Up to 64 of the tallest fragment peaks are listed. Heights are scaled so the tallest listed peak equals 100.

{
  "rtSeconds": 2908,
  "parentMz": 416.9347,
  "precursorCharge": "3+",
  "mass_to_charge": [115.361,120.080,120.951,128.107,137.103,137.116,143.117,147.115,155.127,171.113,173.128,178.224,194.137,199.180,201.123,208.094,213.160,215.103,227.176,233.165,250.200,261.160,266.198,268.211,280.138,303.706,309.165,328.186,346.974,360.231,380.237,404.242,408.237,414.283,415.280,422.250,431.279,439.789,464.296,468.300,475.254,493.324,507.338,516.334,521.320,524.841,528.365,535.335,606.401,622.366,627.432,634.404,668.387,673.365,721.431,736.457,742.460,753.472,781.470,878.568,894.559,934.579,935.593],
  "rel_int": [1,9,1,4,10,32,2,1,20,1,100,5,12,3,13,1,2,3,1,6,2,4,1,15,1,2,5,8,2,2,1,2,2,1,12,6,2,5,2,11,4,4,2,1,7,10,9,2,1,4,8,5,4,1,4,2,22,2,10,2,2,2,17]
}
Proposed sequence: SLLGK[Label:13C(6)15N(2)]DVLFLK[Label:13C(6)15N(2)] (prob. 0.99)
Modified residues: a heavy SILAC label on K5 and a heavy SILAC label on K11 | Formula: C47[13C]12H101N9[15N]4O15 | Precursor error: -0.1 ppm | Cleavages seen: 9 of 10 | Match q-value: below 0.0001 | Order not fixed by the main ion series: S1-L2
Peaks accounted for: 120.08 imm(F) | 137.12 y1-H2O | 143.12 internal LG-CO | 155.13 y1 | 171.11 internal LG | 173.13 a2 | 194.14 internal GK[Label:13C(6)15N(2)] | 199.18 internal LL-CO | 201.12 b2 | 213.16 internal VL | 215.10 internal DV | 227.18 internal LL | 233.17 internal LF-CO | 250.20 y2-H2O | 261.16 internal LF | 268.21 y2 | 309.17 internal GK[Label:13C(6)15N(2)]D | 328.19 internal DVL | 360.23 internal VLF | 408.24 internal GK[Label:13C(6)15N(2)]DV | 415.28 y3 | 422.25 internal LGK[Label:13C(6)15N(2)]D | 431.28 y7-NH3++ | 439.79 y7++ | 464.30 internal K[Label:13C(6)15N(2)]DVL | 468.30 y8++ | 475.25 internal DVLF | 507.34 b5 | 524.84 y9++ | 528.37 y4 | 622.37 b6 | 627.43 y5 | 721.43 b7 | 742.46 y6 | 878.57 y7 | 935.59 y8

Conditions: The analysed material came from Homo sapiens. Experimental condition: strain: PC-3; material: cells; extract: streptavidin pull-down of APEX-biotinylated proteins; silac mix: light empty-vector APEX control and heavy APEX-G3BP1. Digested with trypsin. Instrument and fragmentation method: Orbitrap Fusion Lumos, HCD.